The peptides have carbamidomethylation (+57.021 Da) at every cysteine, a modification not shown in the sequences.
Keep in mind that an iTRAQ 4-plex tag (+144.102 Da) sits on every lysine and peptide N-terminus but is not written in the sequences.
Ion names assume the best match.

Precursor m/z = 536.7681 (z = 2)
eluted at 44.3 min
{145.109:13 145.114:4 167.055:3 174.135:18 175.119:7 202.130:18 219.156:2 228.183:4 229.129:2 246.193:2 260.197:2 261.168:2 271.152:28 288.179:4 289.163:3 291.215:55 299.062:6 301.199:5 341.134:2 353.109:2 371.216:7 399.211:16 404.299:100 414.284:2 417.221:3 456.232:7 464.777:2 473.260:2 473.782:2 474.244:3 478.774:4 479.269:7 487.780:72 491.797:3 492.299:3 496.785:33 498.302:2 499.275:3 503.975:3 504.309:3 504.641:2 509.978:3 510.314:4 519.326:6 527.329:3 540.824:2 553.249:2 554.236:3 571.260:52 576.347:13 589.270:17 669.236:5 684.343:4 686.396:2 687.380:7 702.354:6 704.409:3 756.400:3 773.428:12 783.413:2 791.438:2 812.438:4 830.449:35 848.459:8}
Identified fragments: 291.215 (y1 +K) | 404.299 (y2 +I) | 519.326 (y3 +D) | 576.347 (y4 +G) | 704.409 (y5 +Q) | 202.130 (b1 +G) | 669.236 (b5) | 686.396 (y5-H2O) | 687.380 (y5-NH3) | 773.428 (y6-H3PO4) | 271.152 (b2-H3PO4) | 399.211 (b3-H3PO4) | 456.232 (b4-H3PO4) | 571.260 (b5-H3PO4) | 684.343 (b6-H3PO4) | 174.135 (a1) | 341.134 (a2) | 487.780 (precursor-H3PO4++) | 145.109 (intact tag)
Match: GS(ph)QGDIK
Probability correct: 99%
Not ruled out: none found
Mods: phosphorylation on S2
Calculated mass: 1071.5205 Da
Error: +1.0 ppm
Explained intensity: 66%
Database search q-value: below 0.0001
Observed mass: 1071.522 Da
Residues the ladder does not order: none

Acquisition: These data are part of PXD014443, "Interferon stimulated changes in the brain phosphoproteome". Material from Mus musculus was analysed. Sample conditions: material: primary astrocytes; extract: singly phosphorylated peptides; fraction: 2. Cleavage enzyme: trypsin. What were the spectra measured on? Q Exactive.